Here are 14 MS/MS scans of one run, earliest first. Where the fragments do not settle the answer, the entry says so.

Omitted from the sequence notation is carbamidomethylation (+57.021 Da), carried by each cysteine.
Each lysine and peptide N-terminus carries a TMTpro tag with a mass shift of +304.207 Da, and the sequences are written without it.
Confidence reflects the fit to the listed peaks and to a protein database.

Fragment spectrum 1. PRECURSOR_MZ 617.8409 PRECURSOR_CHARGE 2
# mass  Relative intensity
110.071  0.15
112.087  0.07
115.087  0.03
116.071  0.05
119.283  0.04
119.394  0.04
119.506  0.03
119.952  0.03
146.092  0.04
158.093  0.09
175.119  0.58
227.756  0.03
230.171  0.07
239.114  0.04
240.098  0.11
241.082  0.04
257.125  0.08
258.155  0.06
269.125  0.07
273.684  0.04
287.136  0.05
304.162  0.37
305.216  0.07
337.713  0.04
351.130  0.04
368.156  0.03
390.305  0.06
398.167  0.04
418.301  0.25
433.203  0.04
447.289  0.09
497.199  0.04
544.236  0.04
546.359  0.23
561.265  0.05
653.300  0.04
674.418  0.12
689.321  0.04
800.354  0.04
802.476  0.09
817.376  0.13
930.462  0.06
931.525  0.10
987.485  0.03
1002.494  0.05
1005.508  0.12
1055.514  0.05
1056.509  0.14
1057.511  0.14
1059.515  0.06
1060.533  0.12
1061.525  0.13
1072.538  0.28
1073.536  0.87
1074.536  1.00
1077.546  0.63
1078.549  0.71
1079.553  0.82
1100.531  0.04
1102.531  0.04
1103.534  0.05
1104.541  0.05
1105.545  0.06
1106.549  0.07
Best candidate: LQQQEER [0.99]
Modifications: only the fixed ones
Calculated mass: 1233.6638 Da
Mass error: +2.8 ppm
Bond coverage: 6 of 6
Protein: A-kinase anchor protein 17A (AKAP17A, Q02040)
Explained peaks:
- 112.087: imm R-NH3
- 158.093: y1-NH3
- 175.119: y1
- 287.136: y2-NH3
- 304.162: y2
- 305.216: intact tag
- 390.305: a1
- 418.301: b1
- 433.203: y3
- 544.236: y4-NH3
- 546.359: b2
- 561.265: y4
- 674.418: b3
- 689.321: y5
- 800.354: y6-NH3
- 802.476: b4
- 817.376: y6
- 931.525: b5

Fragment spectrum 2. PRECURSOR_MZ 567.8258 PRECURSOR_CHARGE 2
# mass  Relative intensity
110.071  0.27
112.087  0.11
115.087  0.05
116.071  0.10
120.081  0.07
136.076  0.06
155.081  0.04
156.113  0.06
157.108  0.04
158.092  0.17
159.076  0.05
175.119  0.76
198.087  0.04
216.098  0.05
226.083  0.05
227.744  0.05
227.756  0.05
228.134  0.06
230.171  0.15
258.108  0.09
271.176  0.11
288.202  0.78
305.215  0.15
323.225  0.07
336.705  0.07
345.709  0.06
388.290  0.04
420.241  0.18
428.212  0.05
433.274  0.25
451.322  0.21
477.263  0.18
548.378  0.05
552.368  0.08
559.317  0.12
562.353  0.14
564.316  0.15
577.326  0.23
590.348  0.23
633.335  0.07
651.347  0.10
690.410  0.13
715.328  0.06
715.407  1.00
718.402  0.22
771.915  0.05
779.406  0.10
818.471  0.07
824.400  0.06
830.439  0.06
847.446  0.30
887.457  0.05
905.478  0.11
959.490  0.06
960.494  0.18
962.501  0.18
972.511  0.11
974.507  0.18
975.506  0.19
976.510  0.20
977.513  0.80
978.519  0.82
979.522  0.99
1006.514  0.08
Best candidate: DGLQELR [0.98]
Modifications: only the fixed ones
Calculated mass: 1133.6365 Da
Mass error: +0.5 ppm
Bond coverage: 6 of 6
Protein: Cytoplasmic dynein 2 heavy chain 1 (DYNC2H1, Q8NCM8)
Explained peaks:
- 112.087: imm R-NH3
- 157.108: y1-H2O
- 158.092: y1-NH3
- 175.119: y1
- 271.176: y2-NH3
- 288.202: y2
- 305.215: intact tag
- 420.241: b1
- 428.212: int GLQE
- 477.263: b2
- 559.317: precursor-NH3++
- 562.353: a3
- 590.348: b3
- 690.410: a4
- 715.407: y6
- 718.402: b4
- 847.446: b5

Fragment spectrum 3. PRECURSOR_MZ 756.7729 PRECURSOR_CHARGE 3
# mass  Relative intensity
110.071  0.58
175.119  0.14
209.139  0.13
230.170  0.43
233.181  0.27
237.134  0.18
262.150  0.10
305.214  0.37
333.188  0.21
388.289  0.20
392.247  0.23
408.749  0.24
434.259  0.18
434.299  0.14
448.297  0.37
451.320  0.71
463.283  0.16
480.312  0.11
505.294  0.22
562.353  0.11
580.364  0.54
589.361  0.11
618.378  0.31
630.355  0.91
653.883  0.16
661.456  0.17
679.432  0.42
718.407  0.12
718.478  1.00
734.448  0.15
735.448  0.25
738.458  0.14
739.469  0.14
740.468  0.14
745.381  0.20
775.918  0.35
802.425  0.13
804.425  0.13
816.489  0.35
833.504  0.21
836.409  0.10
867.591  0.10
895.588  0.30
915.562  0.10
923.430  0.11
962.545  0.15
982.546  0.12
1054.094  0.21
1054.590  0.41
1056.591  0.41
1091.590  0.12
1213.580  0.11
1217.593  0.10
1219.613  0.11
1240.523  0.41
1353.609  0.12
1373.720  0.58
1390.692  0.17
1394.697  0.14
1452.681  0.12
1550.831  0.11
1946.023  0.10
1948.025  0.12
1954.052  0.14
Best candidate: SAKPGQEEDGPLK [0.99]
Modifications: only the fixed ones
Calculated mass: 2267.2943 Da
Mass error: +1.1 ppm
Bond coverage: 9 of 12
Protein: Transcription initiation factor TFIID subunit 6 (TAF6, P49848)
Explained peaks:
- 305.214: intact tag
- 392.247: b1
- 448.297: b3++
- 451.320: y1
- 463.283: b2
- 589.361: b6++
- 653.883: b7++
- 661.456: y3
- 718.407: b8++
- 718.478: y4
- 775.918: b9++
- 804.425: b10++
- 833.504: y5
- 867.591: a3
- 895.588: b3
- 962.545: y6
- 1091.590: y7
- 1373.720: y10
- 1550.831: b9

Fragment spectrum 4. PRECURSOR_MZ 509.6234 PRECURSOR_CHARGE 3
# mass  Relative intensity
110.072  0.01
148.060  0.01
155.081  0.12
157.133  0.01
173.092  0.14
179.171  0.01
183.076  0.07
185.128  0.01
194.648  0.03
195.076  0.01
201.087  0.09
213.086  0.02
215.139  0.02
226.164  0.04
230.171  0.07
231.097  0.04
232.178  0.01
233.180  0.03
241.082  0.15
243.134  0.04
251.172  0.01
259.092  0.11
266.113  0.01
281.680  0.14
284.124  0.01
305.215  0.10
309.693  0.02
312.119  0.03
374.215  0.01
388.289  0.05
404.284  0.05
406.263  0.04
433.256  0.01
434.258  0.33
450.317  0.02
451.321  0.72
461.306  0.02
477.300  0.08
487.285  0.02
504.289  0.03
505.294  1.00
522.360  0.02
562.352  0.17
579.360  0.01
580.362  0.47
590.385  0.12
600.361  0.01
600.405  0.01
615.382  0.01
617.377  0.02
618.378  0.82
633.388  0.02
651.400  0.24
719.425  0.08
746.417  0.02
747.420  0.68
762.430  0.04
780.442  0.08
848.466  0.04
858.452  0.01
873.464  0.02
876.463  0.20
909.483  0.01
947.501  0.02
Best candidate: EALEEAEK [0.99]
Modifications: only the fixed ones
Calculated mass: 1525.8485 Da
Mass error: -0.1 ppm
Bond coverage: 7 of 7
Protein: Laminin subunit beta-1 (LAMB1, P07942)
Explained peaks:
- 157.133: int AL-CO
- 173.092: int EA-CO
- 183.076: int EA-H2O
- 185.128: int AL
- 201.087: int EA
- 215.139: int LE-CO
- 226.164: y1++
- 231.097: int EE-CO
- 241.082: int EE-H2O
- 243.134: int LE
- 259.092: int EE
- 281.680: y2-H2O++
- 305.215: intact tag
- 406.263: a1
- 434.258: b1
- 451.321: y1
- 477.300: a2
- 487.285: b2-H2O
- 505.294: b2
- 562.352: y2-H2O
- 580.362: y2
- 590.385: a3
- 618.378: b3
- 633.388: y3-H2O
- 651.400: y3
- 719.425: a4
- 747.420: b4
- 762.430: y4-H2O
- 780.442: y4
- 848.466: a5
- 858.452: b5-H2O
- 876.463: b5
- 909.483: y5
- 947.501: b6

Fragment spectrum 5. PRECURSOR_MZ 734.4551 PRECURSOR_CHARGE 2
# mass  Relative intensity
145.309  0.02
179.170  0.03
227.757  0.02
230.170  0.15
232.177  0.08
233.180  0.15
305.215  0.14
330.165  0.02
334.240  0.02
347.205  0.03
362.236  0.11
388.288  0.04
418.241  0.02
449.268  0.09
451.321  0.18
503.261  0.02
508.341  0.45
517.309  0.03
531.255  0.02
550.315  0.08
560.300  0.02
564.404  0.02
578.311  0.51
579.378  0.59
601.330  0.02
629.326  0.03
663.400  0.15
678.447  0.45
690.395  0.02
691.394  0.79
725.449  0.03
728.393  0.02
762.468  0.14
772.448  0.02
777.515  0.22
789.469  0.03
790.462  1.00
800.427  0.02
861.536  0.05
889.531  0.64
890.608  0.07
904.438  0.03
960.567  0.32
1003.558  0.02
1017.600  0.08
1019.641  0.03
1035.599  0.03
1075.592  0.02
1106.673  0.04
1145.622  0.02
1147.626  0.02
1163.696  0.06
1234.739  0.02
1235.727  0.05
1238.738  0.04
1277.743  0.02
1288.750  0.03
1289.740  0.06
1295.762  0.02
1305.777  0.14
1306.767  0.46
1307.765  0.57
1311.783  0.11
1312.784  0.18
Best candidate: GSELVVAGK [0.80] / GSEIVVAGK [0.20]
The sequence fits with Ile and with Leu.
Explained peaks, taking the likeliest candidate:
- 305.215: intact tag
- 330.165: int SEL
- 334.240: a1
- 362.236: b1
- 449.268: b2
- 451.321: y1
- 508.341: y2
- 550.315: a3
- 560.300: b3-H2O
- 578.311: b3
- 579.378: y3
- 663.400: a4
- 678.447: y4
- 691.394: b4
- 725.449: precursor-H2O++
- 762.468: a5
- 772.448: b5-H2O
- 777.515: y5
- 790.462: b5
- 861.536: a6
- 889.531: b6
- 890.608: y6
- 960.567: b7
- 1019.641: y7
- 1106.673: y8

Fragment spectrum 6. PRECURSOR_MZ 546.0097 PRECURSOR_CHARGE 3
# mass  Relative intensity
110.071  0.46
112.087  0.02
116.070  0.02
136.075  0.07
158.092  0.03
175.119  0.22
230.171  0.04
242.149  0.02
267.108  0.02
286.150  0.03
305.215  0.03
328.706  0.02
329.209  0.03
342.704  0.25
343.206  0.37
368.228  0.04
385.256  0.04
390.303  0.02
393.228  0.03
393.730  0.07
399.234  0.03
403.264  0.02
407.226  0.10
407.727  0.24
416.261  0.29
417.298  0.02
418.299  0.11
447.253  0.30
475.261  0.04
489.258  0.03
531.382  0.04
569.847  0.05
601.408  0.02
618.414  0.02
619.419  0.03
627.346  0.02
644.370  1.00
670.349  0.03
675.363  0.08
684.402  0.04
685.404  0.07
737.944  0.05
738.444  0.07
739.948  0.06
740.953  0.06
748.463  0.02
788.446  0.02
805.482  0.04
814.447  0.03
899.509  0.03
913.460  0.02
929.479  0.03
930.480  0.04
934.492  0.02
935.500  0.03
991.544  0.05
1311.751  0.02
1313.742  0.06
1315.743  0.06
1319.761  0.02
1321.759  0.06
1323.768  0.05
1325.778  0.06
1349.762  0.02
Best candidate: KWNTIPLR [0.90]
Modifications: only the fixed ones
Calculated mass: 1635.0117 Da
Mass error: -2.7 ppm
Bond coverage: 4 of 7
Protein: Inactive tyrosine-protein kinase PEAK1 (PEAK1, Q9H792)
Explained peaks:
- 112.087: imm R-NH3
- 158.092: y1-NH3
- 175.119: y1
- 305.215: intact tag
- 368.228: y3-NH3
- 385.256: y3
- 569.847: b4++
- 899.509: y7

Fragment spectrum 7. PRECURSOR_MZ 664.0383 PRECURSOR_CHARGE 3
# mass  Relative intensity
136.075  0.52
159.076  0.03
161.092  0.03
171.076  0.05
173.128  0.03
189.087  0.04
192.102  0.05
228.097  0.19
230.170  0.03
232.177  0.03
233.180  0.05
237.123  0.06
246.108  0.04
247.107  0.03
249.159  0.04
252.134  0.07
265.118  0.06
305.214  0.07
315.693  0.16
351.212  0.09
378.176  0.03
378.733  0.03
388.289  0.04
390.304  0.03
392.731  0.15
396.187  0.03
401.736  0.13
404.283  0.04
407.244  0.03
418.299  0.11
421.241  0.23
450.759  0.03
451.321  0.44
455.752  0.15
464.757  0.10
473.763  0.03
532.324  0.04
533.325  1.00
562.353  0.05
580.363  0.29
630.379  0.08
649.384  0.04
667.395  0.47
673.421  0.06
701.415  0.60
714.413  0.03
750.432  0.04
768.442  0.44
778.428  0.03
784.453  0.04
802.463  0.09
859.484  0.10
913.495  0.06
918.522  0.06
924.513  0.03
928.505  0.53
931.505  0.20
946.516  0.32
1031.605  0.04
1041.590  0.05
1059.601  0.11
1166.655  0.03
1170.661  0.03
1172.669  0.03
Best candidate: LDPATGSLYTSEK [0.99]
Modifications: only the fixed ones
Calculated mass: 1989.0916 Da
Mass error: +0.8 ppm
Bond coverage: 12 of 12
Protein: Protocadherin Fat 1 (FAT1, Q14517)
Explained peaks:
- 136.075: imm Y
- 159.076: int TG
- 161.092: int TS-CO
- 171.076: int TS-H2O
- 189.087: int TS
- 228.097: int TGS-H2O
- 237.123: int YT-CO
- 246.108: int TGS
- 247.107: int YT-H2O
- 265.118: int YT
- 305.214: intact tag
- 390.304: a1
- 418.299: b1
- 451.321: y1
- 533.325: b2
- 562.353: y2-H2O
- 580.363: y2
- 630.379: b3
- 649.384: y3-H2O
- 667.395: y3
- 673.421: a4
- 701.415: b4
- 750.432: y4-H2O
- 768.442: y4
- 784.453: b5-H2O
- 802.463: b5
- 859.484: b6
- 913.495: y5-H2O
- 918.522: a7
- 928.505: b7-H2O
- 931.505: y5
- 946.516: b7
- 1031.605: a8
- 1041.590: b8-H2O
- 1059.601: b8

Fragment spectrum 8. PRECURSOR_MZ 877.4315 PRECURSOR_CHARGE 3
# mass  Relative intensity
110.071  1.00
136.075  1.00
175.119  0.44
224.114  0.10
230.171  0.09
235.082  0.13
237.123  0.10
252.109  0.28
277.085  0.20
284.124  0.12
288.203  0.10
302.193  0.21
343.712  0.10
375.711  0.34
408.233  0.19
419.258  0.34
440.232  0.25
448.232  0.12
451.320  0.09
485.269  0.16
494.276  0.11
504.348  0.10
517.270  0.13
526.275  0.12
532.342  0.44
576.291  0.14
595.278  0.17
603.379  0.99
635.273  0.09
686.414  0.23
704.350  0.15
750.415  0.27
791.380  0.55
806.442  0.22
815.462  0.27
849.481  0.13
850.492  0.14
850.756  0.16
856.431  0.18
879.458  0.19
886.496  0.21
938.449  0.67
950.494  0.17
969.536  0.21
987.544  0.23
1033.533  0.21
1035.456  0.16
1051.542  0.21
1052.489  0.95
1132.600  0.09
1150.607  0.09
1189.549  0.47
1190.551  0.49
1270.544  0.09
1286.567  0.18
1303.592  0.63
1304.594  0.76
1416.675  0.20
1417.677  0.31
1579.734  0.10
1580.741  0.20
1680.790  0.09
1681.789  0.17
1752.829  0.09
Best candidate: NLAM[Oxidation]EATYINHNFSQQCLR [0.99]
Modifications: oxidation on M4
Calculated mass: 2629.2702 Da
Mass error: +0.9 ppm
Bond coverage: 18 of 18
Protein: Eukaryotic translation initiation factor 3 subunit D (EIF3D, O15371)
Explained peaks:
- 110.071: imm H
- 136.075: imm Y
- 175.119: y1
- 224.114: int NH-CO
- 252.109: int NH
- 277.085: int M[Oxidation]E
- 288.203: y2
- 419.258: b1
- 448.232: y3
- 504.348: a2
- 532.342: b2
- 576.291: y4
- 595.278: y9++
- 603.379: b3
- 686.414: b4-CH4SO
- 704.350: y5
- 750.415: b4
- 791.380: y6
- 815.462: b5-CH4SO
- 879.458: b5
- 886.496: b6-CH4SO
- 938.449: y7
- 950.494: b6
- 987.544: b7-CH4SO
- 1033.533: b7-H2O
- 1035.456: y8-NH3
- 1051.542: b7
- 1052.489: y8
- 1150.607: b8-CH4SO
- 1189.549: y9
- 1190.551: y9 13C
- 1286.567: y10-NH3
- 1303.592: y10
- 1304.594: y10 13C
- 1416.675: y11
- 1417.677: y11 13C
- 1579.734: y12
- 1680.790: y13
- 1681.789: y13 13C

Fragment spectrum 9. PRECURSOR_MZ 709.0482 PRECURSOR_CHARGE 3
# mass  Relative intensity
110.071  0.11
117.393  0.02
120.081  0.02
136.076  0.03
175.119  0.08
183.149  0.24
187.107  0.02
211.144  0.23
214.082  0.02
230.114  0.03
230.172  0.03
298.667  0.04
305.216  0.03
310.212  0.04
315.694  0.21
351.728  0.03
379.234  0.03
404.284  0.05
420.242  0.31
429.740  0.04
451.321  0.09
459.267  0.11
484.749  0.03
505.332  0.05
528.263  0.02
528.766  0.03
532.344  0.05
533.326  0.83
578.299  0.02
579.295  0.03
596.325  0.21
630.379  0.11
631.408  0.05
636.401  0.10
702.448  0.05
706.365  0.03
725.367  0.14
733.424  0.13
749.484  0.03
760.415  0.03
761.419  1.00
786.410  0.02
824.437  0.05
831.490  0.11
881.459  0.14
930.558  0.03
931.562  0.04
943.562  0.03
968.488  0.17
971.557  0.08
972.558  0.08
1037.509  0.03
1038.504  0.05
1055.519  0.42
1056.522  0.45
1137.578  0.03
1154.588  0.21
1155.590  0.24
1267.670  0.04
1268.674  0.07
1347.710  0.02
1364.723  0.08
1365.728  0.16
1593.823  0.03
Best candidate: DIPMPLVSSGVEHGNLR [0.99]
Modifications: only the fixed ones
Calculated mass: 2124.1322 Da
Mass error: -4.4 ppm
Bond coverage: 14 of 16
Protein: Elongator complex protein 3 (ELP3, Q9H9T3)
Explained peaks:
- 110.071: imm H
- 175.119: y1
- 183.149: int IP-CO
- 187.107: int VS
- 211.144: int IP
- 298.667: y5++
- 305.216: intact tag
- 310.212: int PLV
- 420.242: b1
- 459.267: y4
- 484.749: y9++
- 505.332: a2
- 528.263: y10++
- 533.326: b2
- 579.295: y5-NH3
- 596.325: y5
- 630.379: b3
- 725.367: y6
- 733.424: a4
- 761.419: b4
- 824.437: y7
- 881.459: y8
- 943.562: a6
- 968.488: y9
- 971.557: b6
- 972.558: b6 13C
- 1037.509: y10-H2O
- 1038.504: y10-NH3
- 1055.519: y10
- 1056.522: y10 13C
- 1154.588: y11
- 1155.590: y11 13C
- 1267.670: y12
- 1347.710: y13-NH3
- 1364.723: y13

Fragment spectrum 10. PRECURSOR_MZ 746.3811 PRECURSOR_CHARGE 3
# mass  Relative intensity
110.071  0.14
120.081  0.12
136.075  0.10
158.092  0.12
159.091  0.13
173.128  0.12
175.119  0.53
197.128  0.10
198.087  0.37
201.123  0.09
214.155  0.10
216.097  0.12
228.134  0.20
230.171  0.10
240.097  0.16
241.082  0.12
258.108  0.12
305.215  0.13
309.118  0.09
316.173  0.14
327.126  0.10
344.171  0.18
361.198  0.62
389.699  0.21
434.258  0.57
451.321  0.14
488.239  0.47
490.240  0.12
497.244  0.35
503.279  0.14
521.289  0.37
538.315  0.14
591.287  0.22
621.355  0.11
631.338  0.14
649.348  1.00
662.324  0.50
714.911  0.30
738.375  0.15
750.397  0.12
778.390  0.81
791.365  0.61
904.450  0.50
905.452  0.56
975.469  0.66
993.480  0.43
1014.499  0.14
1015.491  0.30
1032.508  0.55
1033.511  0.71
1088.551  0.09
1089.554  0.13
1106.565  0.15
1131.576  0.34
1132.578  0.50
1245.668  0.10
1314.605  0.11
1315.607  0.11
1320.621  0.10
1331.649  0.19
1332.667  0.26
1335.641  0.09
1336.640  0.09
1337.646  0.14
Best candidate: ESQEQSLVQLEATEWR [0.99]
Modifications: only the fixed ones
Calculated mass: 2236.1296 Da
Mass error: -3.6 ppm
Bond coverage: 14 of 15
Protein: Phostensin (PPP1R18, Q6NYC8)
Explained peaks:
- 158.092: y1-NH3
- 159.091: imm W
- 173.128: int SL-CO
- 175.119: y1
- 198.087: int SQ-H2O
- 201.123: int SL
- 216.097: int SQ
- 228.134: int VQ
- 240.097: int QE-H2O
- 258.108: int QE
- 305.215: intact tag
- 344.171: y2-NH3
- 361.198: y2
- 434.258: b1
- 490.240: y3
- 503.279: b2-H2O
- 521.289: b2
- 591.287: y4
- 621.355: a3
- 631.338: b3-H2O
- 649.348: b3
- 662.324: y5
- 750.397: a4
- 778.390: b4
- 791.365: y6
- 904.450: y7
- 905.452: y7 13C
- 975.469: b6-H2O
- 993.480: b6
- 1014.499: y8-H2O
- 1015.491: y8-NH3
- 1032.508: y8
- 1033.511: y8 13C
- 1088.551: b7-H2O
- 1106.565: b7
- 1131.576: y9

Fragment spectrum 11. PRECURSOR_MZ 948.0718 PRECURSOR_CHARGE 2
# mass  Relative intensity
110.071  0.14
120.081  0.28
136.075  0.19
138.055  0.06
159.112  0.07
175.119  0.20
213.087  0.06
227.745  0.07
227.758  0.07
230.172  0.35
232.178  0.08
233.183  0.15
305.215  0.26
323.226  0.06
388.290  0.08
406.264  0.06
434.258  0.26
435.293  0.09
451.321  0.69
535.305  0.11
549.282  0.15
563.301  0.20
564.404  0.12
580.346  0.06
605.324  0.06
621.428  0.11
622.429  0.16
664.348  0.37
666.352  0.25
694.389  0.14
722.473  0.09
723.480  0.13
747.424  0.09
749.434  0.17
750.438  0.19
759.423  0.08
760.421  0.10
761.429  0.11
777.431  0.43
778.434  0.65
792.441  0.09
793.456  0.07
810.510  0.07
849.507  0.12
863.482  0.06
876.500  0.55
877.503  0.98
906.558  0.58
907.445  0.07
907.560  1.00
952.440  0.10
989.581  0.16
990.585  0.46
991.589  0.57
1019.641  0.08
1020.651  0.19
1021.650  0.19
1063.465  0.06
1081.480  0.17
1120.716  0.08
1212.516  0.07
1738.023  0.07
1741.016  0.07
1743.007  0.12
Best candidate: EETLVIPSTGIK [0.99]
Modifications: only the fixed ones
Calculated mass: 1894.1272 Da
Mass error: +1.0 ppm
Bond coverage: 10 of 11
Protein: Protein LTV1 homolog (LTV1, Q96GA3)
Explained peaks:
- 305.215: intact tag
- 406.264: a1
- 434.258: b1
- 451.321: y1
- 535.305: a2
- 563.301: b2
- 564.404: y2
- 621.428: y3
- 664.348: b3
- 722.473: y4
- 749.434: a4
- 759.423: b4-H2O
- 777.431: b4
- 876.500: b5
- 906.558: y6
- 989.581: b6
- 1019.641: y7

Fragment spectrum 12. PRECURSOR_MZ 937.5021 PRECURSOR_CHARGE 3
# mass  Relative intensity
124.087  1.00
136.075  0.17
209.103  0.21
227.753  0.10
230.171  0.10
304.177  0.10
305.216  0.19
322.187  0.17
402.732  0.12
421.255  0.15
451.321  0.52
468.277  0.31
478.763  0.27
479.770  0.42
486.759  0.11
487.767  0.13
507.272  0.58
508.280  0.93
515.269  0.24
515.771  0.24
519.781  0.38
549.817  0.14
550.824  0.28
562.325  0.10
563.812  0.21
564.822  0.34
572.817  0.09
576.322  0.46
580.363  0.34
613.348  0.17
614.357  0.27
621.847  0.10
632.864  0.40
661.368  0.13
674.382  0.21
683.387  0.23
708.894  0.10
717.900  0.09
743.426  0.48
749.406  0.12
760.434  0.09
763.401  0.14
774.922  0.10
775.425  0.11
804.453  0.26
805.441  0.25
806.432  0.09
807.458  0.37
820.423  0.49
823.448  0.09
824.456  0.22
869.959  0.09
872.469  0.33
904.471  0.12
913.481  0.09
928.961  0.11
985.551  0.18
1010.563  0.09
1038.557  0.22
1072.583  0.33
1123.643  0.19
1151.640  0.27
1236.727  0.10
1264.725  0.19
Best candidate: RVEDAYILTCNVSLEYEK [0.99]
Modifications: only the fixed ones
Calculated mass: 2809.4817 Da
Mass error: +1.0 ppm
Bond coverage: 13 of 17
Protein: T-complex protein 1 subunit zeta (CCT6A, P40227)
Explained peaks:
- 136.075: imm Y
- 305.216: intact tag
- 402.732: b4++
- 451.321: y1
- 519.781: b6++
- 576.322: b7++
- 580.363: y2
- 632.864: b8++
- 674.382: b9-H2O++
- 683.387: b9++
- 743.426: y3
- 763.401: b10++
- 804.453: b4
- 820.423: b11++
- 869.959: b12++
- 872.469: y4
- 904.471: b13-H2O++
- 913.481: b13++
- 985.551: y5
- 1010.563: a6
- 1038.557: b6
- 1072.583: y6
- 1123.643: a7
- 1151.640: b7
- 1236.727: a8
- 1264.725: b8

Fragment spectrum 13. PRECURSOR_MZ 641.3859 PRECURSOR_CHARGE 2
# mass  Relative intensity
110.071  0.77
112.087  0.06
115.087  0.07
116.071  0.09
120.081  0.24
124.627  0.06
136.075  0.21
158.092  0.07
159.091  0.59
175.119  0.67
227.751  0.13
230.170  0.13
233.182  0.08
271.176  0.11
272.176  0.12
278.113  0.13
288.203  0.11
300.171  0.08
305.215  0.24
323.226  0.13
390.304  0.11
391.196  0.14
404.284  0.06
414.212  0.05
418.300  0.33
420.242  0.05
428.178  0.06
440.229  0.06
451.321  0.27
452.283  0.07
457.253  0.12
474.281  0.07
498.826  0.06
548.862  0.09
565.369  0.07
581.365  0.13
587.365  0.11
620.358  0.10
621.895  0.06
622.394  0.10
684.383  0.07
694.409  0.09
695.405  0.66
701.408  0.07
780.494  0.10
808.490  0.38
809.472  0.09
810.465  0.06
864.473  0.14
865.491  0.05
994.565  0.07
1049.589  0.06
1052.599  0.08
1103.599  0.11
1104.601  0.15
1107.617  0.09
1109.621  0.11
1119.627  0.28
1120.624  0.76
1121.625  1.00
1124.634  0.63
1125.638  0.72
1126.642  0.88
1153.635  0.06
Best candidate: LYNIWIR [0.99]
Modifications: only the fixed ones
Calculated mass: 1280.7566 Da
Mass error: +0.5 ppm
Bond coverage: 6 of 6
Protein: DNA-directed RNA polymerase I subunit RPA1 (POLR1A, O95602)
Explained peaks:
- 112.087: imm R-NH3
- 136.075: imm Y
- 158.092: y1-NH3
- 159.091: imm W
- 175.119: y1
- 271.176: y2-NH3
- 288.203: y2
- 305.215: intact tag
- 390.304: a1
- 391.196: int YNI
- 414.212: int NIW
- 418.300: b1
- 457.253: y3-NH3
- 474.281: y3
- 581.365: b2
- 587.365: y4
- 684.383: y5-NH3
- 695.405: b3
- 701.408: y5
- 780.494: a4
- 808.490: b4
- 864.473: y6
- 994.565: b5

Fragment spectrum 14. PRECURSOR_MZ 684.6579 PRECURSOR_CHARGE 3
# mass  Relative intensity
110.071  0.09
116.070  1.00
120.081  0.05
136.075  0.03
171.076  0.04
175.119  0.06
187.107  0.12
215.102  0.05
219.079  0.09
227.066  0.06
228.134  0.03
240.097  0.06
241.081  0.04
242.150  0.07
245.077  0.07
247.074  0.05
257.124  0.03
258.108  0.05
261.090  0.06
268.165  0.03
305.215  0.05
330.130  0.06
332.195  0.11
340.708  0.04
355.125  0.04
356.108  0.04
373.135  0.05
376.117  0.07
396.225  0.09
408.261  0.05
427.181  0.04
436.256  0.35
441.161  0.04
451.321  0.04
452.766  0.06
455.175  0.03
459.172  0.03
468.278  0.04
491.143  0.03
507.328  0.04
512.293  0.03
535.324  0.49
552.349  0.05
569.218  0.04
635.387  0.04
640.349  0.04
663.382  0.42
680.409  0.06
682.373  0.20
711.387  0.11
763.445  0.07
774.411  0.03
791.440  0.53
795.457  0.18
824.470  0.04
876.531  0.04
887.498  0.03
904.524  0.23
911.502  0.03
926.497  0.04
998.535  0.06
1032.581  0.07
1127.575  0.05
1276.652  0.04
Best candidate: MVQQLQEDVDMEDAP [0.99]
Modifications: only the fixed ones
Calculated mass: 2050.9512 Da
Mass error: +0.3 ppm
Bond coverage: 9 of 14
Protein: Probable ribosome biogenesis protein RLP24 (RSL24D1, Q9UHA3)
Explained peaks:
- 116.070: y1
- 187.107: y2
- 215.102: int DV
- 219.079: int DM-CO
- 227.066: int ED-H2O
- 228.134: int VQ
- 240.097: int QE-H2O
- 242.150: int QL
- 245.077: int ED
- 247.074: int DM
- 257.124: int QQ
- 258.108: int QE
- 261.090: int ME
- 305.215: intact tag
- 330.130: int DVD
- 355.125: int QED-H2O
- 373.135: int QED
- 376.117: int DME
- 408.261: a1
- 436.256: b1
- 459.172: int EDVD
- 491.143: int DMED
- 507.328: a2
- 535.324: b2
- 635.387: a3
- 663.382: b3
- 763.445: a4
- 774.411: b4-NH3
- 791.440: b4
- 876.531: a5
- 887.498: b5-NH3
- 904.524: b5
- 1032.581: b6
- 1276.652: b8

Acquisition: The sample under study is from Homo sapiens. Cell lysis in 8 M urea/EPPS, reduction (TCEP), alkylation (iodoacetamide), chloroform-methanol precipitation, Lys-C/trypsin digestion, TMTpro/TMTproD labelling with bridge channel, pooling, Sep-Pak desalting; Orbitrap Exploris 480 / Eclipse LC-MS/MS. Sample conditions: material: cells. Cleaved with trypsin. Fragmentation was carried out by HCD.